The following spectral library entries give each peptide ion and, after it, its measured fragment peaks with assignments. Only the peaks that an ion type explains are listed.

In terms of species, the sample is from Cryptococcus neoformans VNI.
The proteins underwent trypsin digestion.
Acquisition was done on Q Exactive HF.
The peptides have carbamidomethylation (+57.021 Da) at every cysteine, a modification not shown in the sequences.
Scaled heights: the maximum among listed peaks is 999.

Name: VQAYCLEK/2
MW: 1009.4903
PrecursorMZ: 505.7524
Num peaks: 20
72.082 999 imm. V
84.081 24 imm. K-NH3
86.097 62 imm. L/I
101.072 12 imm. Q
129.102 47 y1-H2O
130.087 24 y1-NH3
136.076 54 imm. Y
147.113 50 y1
200.139 32 a2
211.108 177 b2-NH3
228.135 406 b2
276.155 26 y2
299.171 60 b3
389.240 38 y3
395.138 37 internal AYC
447.213 46 y7-H2O²⁺
549.273 55 y4
712.333 57 y5
783.371 300 y6
894.401 16 y7-NH3
Assignment confidence: very strong